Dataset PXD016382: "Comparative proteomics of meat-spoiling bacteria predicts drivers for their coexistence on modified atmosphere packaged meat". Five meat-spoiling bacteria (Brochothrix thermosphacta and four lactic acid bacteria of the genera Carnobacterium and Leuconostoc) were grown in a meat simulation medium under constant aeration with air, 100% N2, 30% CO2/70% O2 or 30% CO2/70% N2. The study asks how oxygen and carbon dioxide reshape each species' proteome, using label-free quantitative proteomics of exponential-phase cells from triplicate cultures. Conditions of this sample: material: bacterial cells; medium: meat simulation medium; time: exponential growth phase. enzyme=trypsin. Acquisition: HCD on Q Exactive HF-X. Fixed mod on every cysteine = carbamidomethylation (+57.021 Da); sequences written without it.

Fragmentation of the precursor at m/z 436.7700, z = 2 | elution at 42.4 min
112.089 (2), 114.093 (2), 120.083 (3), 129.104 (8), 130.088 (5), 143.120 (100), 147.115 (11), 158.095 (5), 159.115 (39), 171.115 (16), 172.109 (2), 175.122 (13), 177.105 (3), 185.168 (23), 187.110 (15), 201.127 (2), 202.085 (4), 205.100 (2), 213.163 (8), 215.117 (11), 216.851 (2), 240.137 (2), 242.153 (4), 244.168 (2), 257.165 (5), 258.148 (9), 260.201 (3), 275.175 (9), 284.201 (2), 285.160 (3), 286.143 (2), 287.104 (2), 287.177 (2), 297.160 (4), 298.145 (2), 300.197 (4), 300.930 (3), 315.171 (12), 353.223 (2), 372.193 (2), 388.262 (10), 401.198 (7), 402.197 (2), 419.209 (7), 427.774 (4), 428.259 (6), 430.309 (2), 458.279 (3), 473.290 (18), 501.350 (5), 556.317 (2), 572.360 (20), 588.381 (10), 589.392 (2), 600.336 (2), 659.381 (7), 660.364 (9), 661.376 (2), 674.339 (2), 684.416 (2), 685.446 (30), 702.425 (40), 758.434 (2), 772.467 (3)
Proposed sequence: GINSLLQK
How sure: confident
PTMs: none
Explained intensity: 49%
Protein's organism: Brochothrix thermosphacta
Neutral mass: 871.525 Da
Stretches of unproven order: G1-I2
Marked peaks: 129.10: y1-H2O; 130.09: y1-NH3; 143.12: a2; 147.12: y1; 171.12: b2; 201.13: SL internal; 202.09: NS internal; 242.15: LQ internal; 257.17: a3; 258.15: y2-NH3; 275.18: y2; 285.16: b3; 297.16: INS-H2O internal; 315.17: INS internal; 372.19: b4; 388.26: y3; 428.26: precursor-NH3++; 501.35: y4; 588.38: y5; 684.42: y6-H2O; 702.43: y6
Probably mixed in: SVIVNALR (2+, m/z 436.28): 175.12: y1; 187.11: b2; 300.20: b3; 473.29: y4; 572.36: y5; 685.45: y6